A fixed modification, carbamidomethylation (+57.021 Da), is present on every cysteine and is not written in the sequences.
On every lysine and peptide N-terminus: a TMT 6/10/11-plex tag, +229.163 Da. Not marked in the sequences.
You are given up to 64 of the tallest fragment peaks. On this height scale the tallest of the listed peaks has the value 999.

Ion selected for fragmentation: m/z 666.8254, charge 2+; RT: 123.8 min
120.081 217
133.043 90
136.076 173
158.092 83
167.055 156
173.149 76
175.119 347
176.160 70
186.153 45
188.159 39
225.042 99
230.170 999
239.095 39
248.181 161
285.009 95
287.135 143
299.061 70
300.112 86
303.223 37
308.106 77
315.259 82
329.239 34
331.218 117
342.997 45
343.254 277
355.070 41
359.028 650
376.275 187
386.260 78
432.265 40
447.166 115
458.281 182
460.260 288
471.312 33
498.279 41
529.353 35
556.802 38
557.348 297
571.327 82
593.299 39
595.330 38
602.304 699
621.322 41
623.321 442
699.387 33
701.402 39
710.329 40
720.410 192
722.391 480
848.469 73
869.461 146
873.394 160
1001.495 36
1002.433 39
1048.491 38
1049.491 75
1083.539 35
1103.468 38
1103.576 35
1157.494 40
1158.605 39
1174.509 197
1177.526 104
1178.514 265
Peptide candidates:
1. TEYVFCRE (high, 99%)
Error: -1.5 ppm
Explained intensity: 39%
Bonds covered: 6 of 7
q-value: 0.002
Neutral mass: 1331.636 Da
Specificity: one end was not made by the enzyme
Residues the ladder does not order: C6-R7
Marked peaks: 120.08 [imm F] | 133.04 [imm C(cam)] | 136.08 [imm Y] | 230.17 [whole tag] | 287.14 [y2-NH3+] | 303.22 [a1+] | 331.22 [b1+] | 432.27 [a2+] | 447.17 [y3-NH3+] | 460.26 [b2+] | 593.30 [b7++] | 595.33 [a3+] | 623.32 [b3+] | 710.33 [y5+] | 722.39 [b4+] | 869.46 [b5+] | 873.39 [y6+] | 1002.43 [y7+]

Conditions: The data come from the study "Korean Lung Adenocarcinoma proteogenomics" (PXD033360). The sample is from Homo sapiens. Sample conditions: material: lung tissue; clinical group: never-smoker lung adenocarcinoma without EGFR or ALK alteration; extract: tryptic peptides, high-pH reversed-phase fraction, global proteome; fraction: 11. For digestion, trypsin was used. These are HCD spectra acquired on Q Exactive.